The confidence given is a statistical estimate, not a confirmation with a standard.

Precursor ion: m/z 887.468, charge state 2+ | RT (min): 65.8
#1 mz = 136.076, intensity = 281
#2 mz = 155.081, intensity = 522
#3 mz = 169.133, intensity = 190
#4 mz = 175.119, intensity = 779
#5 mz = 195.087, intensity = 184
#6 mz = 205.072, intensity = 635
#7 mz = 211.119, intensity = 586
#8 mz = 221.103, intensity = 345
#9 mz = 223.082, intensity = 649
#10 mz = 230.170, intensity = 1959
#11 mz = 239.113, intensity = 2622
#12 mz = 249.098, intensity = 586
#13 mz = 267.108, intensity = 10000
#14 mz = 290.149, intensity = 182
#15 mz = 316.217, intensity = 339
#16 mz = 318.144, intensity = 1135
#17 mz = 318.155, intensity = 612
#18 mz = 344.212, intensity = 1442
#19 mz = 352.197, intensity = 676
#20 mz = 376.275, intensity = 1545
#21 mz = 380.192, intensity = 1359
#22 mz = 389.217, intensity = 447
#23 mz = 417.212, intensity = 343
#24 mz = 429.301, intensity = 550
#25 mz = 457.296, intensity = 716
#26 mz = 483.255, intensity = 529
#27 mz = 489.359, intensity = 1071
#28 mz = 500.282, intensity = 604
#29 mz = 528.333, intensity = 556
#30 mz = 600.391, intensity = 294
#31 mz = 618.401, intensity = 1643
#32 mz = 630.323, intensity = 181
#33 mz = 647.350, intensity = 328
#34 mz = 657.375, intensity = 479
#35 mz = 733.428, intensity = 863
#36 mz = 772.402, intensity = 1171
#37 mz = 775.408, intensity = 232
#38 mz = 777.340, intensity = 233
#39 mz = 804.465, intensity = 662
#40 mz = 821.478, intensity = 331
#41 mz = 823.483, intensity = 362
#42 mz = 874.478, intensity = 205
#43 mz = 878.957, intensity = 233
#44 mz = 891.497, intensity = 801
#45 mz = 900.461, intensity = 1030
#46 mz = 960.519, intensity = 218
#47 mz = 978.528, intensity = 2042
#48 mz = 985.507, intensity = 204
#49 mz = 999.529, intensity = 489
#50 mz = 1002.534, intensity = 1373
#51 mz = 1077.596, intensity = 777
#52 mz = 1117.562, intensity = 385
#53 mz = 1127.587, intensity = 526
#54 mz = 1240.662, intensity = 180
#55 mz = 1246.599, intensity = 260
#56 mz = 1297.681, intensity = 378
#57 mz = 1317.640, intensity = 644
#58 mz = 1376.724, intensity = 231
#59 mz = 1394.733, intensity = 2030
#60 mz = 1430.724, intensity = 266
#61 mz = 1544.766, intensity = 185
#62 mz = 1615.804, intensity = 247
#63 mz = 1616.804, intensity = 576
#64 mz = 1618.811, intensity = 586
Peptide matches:
1. [TMT6plex]-NIAEDQVQFPVER - 99%
Calculated mass: 1772.9260 Da
Intensity explained: 30%
Bonds covered: 10 of 12
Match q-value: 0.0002
Order not fixed by the main ion series: P10-E12
Marked peaks: {"y1": 175.12, "y4": 500.28, "y5": 647.35, "y6": 775.41, "y7": 874.48, "y8": 1002.53, "y9": 1117.56, "y10": 1246.60, "y11": 1317.64, "y12": 1430.72, "b1": 344.21, "b2": 457.30, "b3": 528.33, "b4": 657.38, "b5": 772.40, "b6": 900.46, "b7": 999.53, "b8": 1127.59, "y4-NH3": 483.26, "y5-NH3": 630.32, "y8-NH3": 985.51, "a1": 316.22, "a2": 429.30, "precursor-NH3²⁺": 878.96, "intact tag": 230.17}

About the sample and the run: The biological material was derived from Drosophila melanogaster. Conditions of this sample: run type: fraction series; strain: w1118; material: thorax (skeletal muscle), male; mixed conditions: age 1 week and 8 weeks; fraction: 5. The peptides result from digestion with trypsin. Mass spectrometer Orbitrap Fusion, fragmentation HCD.